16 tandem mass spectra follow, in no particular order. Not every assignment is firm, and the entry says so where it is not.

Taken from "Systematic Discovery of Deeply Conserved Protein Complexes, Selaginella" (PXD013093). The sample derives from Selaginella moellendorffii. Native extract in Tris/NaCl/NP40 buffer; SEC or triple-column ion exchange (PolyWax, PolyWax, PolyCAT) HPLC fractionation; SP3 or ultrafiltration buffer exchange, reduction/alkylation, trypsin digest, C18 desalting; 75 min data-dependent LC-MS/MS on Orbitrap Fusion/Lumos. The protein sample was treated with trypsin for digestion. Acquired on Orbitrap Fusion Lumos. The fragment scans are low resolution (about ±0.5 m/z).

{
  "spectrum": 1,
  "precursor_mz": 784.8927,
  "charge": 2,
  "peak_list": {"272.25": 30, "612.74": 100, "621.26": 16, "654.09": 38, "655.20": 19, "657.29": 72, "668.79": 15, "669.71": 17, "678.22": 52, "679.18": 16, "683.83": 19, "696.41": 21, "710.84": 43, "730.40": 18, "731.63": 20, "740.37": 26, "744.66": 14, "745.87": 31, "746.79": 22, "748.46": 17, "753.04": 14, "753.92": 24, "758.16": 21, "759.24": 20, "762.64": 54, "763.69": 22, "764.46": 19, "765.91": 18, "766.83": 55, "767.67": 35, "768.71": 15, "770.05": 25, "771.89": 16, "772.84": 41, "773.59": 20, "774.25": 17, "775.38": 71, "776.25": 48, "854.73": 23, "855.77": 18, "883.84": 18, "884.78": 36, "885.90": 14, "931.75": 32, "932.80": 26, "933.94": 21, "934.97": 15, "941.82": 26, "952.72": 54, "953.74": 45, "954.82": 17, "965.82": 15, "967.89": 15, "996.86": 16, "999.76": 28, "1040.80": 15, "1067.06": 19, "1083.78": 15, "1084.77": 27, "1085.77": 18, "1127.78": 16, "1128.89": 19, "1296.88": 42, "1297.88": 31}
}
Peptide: no reliable match

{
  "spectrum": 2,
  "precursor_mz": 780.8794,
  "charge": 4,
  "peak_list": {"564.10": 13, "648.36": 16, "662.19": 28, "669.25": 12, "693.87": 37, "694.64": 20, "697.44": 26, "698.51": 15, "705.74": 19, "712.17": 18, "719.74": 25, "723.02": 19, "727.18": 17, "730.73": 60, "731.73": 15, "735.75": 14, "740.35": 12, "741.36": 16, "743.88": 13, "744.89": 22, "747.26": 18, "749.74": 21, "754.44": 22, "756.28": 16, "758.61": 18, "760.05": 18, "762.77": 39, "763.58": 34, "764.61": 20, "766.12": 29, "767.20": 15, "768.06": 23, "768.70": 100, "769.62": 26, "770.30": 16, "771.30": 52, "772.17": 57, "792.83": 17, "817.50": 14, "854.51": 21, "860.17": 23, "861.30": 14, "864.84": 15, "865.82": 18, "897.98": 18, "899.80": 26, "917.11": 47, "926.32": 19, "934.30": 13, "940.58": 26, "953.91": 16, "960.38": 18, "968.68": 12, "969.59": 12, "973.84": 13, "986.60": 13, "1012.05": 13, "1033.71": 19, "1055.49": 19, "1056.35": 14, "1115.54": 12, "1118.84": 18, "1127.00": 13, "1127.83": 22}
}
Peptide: SDVAGIKEADEFEYKDPVDGSVASHQGIR at M+1 (55%)
Labelled peaks: 697.44: y6 | 768.70: y7 | 719.74: y14^2 | 986.60: b10 | 1115.54: b11 | 698.51: y6+i | 769.62: y7+i

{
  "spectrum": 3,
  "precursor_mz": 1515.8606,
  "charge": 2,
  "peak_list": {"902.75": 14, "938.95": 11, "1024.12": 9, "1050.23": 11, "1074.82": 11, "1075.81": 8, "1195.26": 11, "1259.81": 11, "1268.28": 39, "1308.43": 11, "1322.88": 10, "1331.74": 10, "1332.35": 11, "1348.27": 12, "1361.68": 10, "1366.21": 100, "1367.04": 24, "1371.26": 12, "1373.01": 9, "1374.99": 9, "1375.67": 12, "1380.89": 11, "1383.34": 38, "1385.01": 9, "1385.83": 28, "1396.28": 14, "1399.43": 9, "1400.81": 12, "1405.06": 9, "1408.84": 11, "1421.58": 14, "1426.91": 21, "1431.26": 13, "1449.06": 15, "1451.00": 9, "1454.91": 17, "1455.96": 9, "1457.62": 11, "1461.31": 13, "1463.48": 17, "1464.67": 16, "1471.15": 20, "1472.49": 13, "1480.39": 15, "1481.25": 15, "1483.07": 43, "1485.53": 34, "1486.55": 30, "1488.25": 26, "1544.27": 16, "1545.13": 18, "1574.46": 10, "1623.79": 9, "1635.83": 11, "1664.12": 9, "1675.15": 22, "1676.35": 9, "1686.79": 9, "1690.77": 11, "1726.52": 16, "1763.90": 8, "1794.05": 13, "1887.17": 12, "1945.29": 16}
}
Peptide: not identified

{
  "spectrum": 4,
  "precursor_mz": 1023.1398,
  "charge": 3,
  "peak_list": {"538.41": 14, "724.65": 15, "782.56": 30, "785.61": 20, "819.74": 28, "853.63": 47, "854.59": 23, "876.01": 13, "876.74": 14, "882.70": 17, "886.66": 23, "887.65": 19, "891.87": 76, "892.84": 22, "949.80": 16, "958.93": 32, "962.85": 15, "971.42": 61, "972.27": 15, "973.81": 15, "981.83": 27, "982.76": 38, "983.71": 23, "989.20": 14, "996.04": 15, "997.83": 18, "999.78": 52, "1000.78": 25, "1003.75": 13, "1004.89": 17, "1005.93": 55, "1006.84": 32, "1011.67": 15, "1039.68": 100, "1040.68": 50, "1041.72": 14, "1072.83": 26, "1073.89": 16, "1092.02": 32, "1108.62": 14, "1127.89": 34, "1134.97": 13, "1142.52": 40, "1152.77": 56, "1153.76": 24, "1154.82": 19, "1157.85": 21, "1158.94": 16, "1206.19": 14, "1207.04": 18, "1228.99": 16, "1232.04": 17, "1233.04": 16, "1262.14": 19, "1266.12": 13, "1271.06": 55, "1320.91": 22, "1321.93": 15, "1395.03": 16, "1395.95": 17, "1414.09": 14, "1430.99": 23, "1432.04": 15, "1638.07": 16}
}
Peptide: IEDAVEQTIQW[Trp->Kynurenin]LDQNQLGEADEFEDK (85%)
Modified residues: oxidation to kynurenine on W11; Error: +1.1 ppm; Bonds covered: 13 of 25; Species: Selaginella moellendorffii
Labelled peaks: 538.41: y4 | 782.56: y6 | 853.63: y7 | 1039.68: y9 | 1152.77: y10 | 1638.07: y14 | 819.74: y14^2 | 876.01: y15^2 | 971.42: y16^2 | 1142.52: y19^2 | 1206.19: y20^2 | 1271.06: y21^2 | 785.61: b7 | 886.66: b8 | 999.78: b9 | 1127.89: b10 | 1430.99: b12 | 958.93: b16^2 | 981.83: b9-18 | 949.80: b16-18^2 | 1134.97: b20-18^2 | 982.76: y8 or b9-17 | 1395.03: b24-18^2 or y12 | 854.59: y7+i | 1000.78: b9+i | 1040.68: y9+i | 1153.76: y10+i | 1432.04: b12+i

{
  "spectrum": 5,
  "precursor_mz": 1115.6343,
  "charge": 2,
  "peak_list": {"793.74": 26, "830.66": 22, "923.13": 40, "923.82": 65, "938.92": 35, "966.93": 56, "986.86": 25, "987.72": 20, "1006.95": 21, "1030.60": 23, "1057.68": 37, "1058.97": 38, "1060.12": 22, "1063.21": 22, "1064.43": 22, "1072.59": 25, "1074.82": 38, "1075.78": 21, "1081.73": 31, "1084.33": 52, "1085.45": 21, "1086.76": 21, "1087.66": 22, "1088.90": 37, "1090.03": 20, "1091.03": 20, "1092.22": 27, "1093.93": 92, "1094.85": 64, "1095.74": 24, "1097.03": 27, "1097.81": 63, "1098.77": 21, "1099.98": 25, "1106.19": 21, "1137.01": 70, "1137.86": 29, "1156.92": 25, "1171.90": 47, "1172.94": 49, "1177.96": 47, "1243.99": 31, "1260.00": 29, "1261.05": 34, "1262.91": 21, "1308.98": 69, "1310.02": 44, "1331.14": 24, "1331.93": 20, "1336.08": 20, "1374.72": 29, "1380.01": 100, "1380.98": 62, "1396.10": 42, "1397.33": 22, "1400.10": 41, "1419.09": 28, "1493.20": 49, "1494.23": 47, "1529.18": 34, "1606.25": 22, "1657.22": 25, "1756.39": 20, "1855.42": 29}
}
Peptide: ALLSPAALIAHNAGVEGAVVVEK at M+1 (99%)
Modified residues: none; Bonds covered: 13 of 22; Species: Selaginella moellendorffii
Labelled peaks: 830.66: y8 | 986.86: y10 | 1057.68: y11 | 1171.90: y12 | 1308.98: y13 | 1380.01: y14 | 1493.20: y15 | 1606.25: y16 | 966.93: y20^2 | 1058.97: b11 | 1172.94: b12 | 1243.99: b13 | 1400.10: b15 | 1529.18: b16 | 793.74: b17^2 | 1657.22: b18 | 1855.42: b20 | 1106.19: prec-18^2 | 987.72: y10+i | 1060.12: b11+i | 1310.02: y13+i | 1380.98: y14+i | 1494.23: y15+i

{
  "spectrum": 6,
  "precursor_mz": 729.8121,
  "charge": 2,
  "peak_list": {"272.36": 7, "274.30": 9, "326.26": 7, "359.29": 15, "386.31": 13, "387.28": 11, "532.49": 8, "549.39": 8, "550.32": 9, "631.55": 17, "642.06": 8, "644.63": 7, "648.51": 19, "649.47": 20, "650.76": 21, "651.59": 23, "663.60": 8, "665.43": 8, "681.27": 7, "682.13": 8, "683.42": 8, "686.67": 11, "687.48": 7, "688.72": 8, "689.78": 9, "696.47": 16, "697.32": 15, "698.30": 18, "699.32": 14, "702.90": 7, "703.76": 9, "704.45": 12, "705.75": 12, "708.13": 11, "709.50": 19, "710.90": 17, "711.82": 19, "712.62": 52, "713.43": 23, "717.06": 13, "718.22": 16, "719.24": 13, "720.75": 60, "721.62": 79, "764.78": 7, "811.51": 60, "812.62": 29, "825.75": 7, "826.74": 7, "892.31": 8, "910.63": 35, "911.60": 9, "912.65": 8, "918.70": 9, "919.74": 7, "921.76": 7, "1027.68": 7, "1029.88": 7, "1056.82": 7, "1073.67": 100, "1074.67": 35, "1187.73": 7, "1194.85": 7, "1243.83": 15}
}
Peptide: GTN[Deamidated]GTDSEFYNPR (95%)
Modified residues: deamidation on N3; Error: +2.6 ppm; Bonds covered: 7 of 12; Species: Selaginella moellendorffii
Labelled peaks: 272.36: y2 | 386.31: y3 | 549.39: y4 | 696.47: y5 | 825.75: y6 | 1027.68: y8 | 274.30: b3 | 910.63: b9 | 1073.67: b10 | 1187.73: b11 | 532.49: y4-17 | 720.75: prec-18^2 | 911.60: b9+i | 1074.67: b10+i

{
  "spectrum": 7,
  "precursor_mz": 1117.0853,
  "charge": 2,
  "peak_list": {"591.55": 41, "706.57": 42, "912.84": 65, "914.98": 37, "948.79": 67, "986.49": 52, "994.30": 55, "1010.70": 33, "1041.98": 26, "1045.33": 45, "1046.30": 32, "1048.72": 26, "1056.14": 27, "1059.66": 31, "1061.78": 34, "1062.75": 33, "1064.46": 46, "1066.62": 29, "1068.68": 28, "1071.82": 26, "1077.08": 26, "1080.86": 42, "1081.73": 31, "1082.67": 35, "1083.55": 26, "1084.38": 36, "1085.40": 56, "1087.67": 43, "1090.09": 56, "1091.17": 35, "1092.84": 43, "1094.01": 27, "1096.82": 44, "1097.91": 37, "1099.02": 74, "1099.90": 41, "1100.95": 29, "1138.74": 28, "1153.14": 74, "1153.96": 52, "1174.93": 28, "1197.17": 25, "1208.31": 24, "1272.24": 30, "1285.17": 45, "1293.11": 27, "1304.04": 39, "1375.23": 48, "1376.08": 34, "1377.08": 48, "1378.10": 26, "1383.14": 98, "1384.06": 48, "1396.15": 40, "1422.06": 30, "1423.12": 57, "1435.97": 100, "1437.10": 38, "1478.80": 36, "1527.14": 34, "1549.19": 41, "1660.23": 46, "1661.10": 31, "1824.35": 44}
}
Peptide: LVAWSDSVAELLELDPAEFK at M+1 (35%)
Labelled peaks: 591.55: y5 | 706.57: y6 | 948.79: y8 | 1061.78: y9 | 1174.93: y10 | 1304.04: y11 | 1010.70: y18^2 | 1527.14: b14

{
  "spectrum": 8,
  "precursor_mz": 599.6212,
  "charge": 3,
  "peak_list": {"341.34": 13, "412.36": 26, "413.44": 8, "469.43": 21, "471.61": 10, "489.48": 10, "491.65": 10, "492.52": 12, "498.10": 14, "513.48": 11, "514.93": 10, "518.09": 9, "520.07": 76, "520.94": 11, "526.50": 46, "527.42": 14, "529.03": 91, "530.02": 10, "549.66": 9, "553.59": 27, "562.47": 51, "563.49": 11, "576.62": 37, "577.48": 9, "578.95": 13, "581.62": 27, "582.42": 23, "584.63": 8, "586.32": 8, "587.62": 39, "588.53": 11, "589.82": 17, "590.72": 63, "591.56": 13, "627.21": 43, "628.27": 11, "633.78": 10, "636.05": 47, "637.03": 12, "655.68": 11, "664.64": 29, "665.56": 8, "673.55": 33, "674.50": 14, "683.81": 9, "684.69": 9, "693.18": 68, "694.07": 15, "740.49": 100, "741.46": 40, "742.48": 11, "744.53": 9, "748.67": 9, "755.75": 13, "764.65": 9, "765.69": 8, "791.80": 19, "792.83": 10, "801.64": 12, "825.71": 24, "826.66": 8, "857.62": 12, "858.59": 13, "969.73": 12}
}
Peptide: MHNEDIPTGGAFGGPPAK at M+1 (99%)
Modified residues: none; Bonds covered: 10 of 17; Species: Selaginella moellendorffii
Labelled peaks: 412.36: y4 | 469.43: y5 | 526.50: y6 | 673.55: y7 | 744.53: y8 | 801.64: y9 | 858.59: y10 | 529.03: y12^2 | 764.65: y16^2 | 740.49: b6 | 562.47: b11^2 | 636.05: b12^2 | 664.64: b13^2 | 693.18: b14^2 | 825.71: b17^2 | 413.44: y4+i | 527.42: y6+i | 674.50: y7+i

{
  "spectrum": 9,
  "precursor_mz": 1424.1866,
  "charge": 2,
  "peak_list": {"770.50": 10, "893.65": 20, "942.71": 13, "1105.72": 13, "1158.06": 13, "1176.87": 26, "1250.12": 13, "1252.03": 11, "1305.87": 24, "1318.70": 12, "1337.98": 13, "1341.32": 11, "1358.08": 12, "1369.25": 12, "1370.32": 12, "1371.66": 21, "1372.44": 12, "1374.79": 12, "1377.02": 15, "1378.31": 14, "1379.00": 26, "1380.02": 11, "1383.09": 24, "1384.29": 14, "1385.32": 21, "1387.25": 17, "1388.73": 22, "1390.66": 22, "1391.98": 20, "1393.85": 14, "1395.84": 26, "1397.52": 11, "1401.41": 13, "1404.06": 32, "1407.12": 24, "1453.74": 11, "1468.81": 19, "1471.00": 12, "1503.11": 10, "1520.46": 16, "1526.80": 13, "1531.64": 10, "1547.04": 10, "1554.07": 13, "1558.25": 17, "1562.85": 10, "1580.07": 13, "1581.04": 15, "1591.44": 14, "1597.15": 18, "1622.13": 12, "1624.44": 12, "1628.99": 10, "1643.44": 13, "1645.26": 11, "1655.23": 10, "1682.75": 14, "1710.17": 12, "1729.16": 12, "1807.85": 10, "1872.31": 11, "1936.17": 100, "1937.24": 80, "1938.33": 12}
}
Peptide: GVAIGNGLTQPEIQYEAYGDYALEM[Oxidation]K at M+1 (80%); else GVAIGN[Deamidated]GLTQPEIQYEAYGDYALEM[Oxidation]K (10%)
A deamidated peptide is hard to tell from a heavier isotope of the unmodified one.
Labelled peaks under the best match: 770.50: y6 | 942.71: y8 | 1105.72: y9 | 1176.87: y10 | 1305.87: y11 | 1468.81: y12 | 1597.15: y13 | 1710.17: y14 | 1936.17: y16 | 1379.00: b14 | 893.65: b10-18 | 1380.02: b14+i | 1937.24: y16+i

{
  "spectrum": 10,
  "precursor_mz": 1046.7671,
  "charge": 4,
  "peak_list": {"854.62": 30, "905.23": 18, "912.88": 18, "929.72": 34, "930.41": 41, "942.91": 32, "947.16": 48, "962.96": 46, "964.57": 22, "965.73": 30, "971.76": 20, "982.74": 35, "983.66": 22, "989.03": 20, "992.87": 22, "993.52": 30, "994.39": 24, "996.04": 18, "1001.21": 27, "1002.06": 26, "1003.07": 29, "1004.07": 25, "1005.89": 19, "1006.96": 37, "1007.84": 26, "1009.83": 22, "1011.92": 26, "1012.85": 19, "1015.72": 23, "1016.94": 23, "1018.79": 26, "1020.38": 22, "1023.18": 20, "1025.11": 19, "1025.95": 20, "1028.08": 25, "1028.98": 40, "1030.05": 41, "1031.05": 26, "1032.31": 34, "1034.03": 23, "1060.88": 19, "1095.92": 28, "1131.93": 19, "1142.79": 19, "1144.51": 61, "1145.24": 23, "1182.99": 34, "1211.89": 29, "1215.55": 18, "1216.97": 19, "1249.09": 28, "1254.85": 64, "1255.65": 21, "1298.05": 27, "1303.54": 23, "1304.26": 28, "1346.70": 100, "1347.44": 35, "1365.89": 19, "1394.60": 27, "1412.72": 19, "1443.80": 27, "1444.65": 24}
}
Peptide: no peptide assigned

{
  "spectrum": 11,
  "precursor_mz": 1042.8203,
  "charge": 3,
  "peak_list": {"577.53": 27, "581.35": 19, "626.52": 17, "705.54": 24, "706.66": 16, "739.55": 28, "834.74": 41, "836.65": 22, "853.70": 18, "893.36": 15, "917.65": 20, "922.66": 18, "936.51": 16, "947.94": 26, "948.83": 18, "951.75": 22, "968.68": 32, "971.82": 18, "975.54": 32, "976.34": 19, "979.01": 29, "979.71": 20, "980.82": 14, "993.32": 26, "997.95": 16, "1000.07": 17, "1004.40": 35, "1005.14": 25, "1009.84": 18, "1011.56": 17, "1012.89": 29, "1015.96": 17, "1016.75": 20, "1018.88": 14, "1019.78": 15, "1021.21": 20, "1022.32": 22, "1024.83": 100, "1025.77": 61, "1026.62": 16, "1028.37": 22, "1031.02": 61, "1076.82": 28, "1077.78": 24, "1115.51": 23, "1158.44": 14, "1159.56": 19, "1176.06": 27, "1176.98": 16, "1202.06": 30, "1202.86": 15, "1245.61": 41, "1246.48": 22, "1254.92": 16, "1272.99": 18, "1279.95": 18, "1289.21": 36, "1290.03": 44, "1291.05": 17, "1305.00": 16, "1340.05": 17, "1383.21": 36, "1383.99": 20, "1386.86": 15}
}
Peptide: DSSASTSSSSGSKPDEFYEVEIEKPYGIK at M+2 (65%)
Labelled peaks: 577.53: y5 | 834.74: y7 | 947.94: y8 | 1076.82: y9 | 1176.06: y10 | 1305.00: y11 | 1158.44: y20^2 | 975.54: b19^2 | 936.51: b11-18 | 705.54: y6 or b8-18 | 948.83: y8+i | 1176.98: y10+i

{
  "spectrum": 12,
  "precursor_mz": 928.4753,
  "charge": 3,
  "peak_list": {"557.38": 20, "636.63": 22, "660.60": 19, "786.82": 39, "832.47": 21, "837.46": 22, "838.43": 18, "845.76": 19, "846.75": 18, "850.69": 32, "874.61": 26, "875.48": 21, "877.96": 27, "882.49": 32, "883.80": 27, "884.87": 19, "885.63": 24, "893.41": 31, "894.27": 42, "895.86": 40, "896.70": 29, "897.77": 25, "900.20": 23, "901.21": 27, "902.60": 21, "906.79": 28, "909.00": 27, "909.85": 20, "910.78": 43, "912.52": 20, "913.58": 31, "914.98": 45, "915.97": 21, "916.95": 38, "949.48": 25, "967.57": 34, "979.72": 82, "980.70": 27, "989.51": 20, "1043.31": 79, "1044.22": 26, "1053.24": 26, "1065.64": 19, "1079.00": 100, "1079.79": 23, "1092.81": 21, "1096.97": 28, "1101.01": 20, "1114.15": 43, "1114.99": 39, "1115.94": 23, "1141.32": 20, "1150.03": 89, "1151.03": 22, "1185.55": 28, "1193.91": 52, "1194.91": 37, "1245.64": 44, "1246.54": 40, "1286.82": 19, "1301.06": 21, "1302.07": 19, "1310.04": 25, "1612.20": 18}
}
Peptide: VLDANTVTVAFDETITLEDVDNLFK at M+1 (90%)
Modified residues: none; Bonds covered: 7 of 24
Labelled peaks: 636.63: y5 | 850.69: y7 | 979.72: y8 | 1092.81: y9 | 1193.91: y10 | 900.20: y15^2 | 913.58: b9 | 902.60: b17^2 | 786.82: b15-18^2 | 1310.04: b24-18^2 | 980.70: y8+i | 1194.91: y10+i

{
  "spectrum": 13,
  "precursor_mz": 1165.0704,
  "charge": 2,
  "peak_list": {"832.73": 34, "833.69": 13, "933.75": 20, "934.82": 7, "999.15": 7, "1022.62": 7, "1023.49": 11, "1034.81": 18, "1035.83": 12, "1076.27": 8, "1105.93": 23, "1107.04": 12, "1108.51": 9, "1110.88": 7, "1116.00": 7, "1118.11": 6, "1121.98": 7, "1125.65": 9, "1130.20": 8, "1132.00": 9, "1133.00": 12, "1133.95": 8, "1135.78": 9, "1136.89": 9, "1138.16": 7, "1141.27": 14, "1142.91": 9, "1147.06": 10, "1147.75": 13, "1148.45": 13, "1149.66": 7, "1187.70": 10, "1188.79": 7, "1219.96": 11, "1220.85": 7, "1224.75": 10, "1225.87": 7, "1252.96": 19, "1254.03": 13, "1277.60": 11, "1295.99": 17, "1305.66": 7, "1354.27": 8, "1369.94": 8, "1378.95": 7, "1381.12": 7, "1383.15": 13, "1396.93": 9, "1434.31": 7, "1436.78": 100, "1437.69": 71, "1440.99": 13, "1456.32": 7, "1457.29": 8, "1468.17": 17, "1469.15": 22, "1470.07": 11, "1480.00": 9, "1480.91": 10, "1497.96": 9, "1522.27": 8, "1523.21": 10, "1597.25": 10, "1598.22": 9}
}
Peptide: TW[Dioxidation]DQGLESQFATTPLSQIFK (35%)
Labelled peaks: 832.73: y7 | 933.75: y8 | 1034.81: y9 | 1105.93: y10 | 1252.96: y11 | 1381.12: y12 | 1468.17: y13 | 1224.75: b10 | 1396.93: b12 | 1497.96: b13 | 1378.95: b12-18 | 1480.91: b13-17 | 833.69: y7+i | 934.82: y8+i | 1035.83: y9+i | 1107.04: y10+i | 1225.87: b10+i | 1254.03: y11+i

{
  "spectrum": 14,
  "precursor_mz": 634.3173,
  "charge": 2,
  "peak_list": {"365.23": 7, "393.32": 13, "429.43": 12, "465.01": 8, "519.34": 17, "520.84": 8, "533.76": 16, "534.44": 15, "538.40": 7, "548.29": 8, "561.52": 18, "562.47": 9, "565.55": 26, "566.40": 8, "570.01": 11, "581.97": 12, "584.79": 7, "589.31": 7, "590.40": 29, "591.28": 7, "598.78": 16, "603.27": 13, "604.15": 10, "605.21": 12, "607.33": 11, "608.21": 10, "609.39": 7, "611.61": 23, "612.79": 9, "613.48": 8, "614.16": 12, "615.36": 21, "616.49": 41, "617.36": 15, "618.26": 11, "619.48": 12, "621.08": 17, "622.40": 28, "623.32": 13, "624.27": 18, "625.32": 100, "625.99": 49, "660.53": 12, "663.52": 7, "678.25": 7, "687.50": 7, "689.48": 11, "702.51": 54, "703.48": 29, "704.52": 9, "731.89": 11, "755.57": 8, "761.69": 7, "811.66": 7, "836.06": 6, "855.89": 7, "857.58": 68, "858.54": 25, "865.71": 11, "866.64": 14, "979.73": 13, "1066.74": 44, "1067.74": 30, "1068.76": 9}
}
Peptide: SISNYPEVETK at M+1 (99%)
Modified residues: none; Bonds covered: 4 of 10
Labelled peaks: 702.51: y6 | 865.71: y7 | 979.73: y8 | 1066.74: y9 | 565.55: b5 | 566.40: b5+i | 703.48: y6+i | 1067.74: y9+i

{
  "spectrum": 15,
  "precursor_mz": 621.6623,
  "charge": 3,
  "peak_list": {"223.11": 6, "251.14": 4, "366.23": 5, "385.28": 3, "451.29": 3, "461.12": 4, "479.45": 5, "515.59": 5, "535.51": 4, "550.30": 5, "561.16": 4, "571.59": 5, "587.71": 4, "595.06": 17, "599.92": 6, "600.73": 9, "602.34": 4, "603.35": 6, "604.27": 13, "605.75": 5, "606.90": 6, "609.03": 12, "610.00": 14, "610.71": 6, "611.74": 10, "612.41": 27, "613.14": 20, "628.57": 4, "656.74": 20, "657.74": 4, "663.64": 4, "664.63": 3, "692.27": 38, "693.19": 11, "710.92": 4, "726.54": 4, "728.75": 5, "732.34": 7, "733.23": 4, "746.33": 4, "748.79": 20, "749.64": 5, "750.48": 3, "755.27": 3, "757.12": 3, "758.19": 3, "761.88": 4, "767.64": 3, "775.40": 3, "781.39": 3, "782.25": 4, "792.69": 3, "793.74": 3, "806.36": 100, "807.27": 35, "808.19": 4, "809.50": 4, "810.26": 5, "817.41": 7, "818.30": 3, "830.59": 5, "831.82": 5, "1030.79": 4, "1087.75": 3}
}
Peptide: SYDIALEVTIKPDGDPK at M+2 (99%)
Modified residues: none; Bonds covered: 7 of 16
Labelled peaks: 535.51: y10^2 | 599.92: y11^2 | 692.27: y13^2 | 748.79: y14^2 | 806.36: y15^2 | 251.14: b2 | 366.23: b3 | 550.30: b5 | 809.50: b15^2 | 223.11: a2 | 656.74: y12^2 or b12-18^2

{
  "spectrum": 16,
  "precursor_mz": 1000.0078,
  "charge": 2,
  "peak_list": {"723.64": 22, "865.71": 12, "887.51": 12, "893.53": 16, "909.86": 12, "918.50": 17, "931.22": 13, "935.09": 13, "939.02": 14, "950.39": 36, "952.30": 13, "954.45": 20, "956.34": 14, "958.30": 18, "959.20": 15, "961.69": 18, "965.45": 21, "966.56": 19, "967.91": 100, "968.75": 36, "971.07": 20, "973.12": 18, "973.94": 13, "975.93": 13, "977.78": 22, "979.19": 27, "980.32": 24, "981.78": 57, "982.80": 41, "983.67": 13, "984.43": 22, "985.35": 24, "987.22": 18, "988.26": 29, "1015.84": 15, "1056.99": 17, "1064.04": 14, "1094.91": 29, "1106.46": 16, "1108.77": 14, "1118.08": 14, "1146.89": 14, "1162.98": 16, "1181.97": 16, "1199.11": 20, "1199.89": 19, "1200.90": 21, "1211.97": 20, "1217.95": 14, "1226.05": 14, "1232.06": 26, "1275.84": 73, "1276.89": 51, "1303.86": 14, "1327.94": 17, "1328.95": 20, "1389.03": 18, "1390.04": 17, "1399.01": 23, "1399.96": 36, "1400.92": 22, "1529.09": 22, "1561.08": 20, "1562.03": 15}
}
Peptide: unknown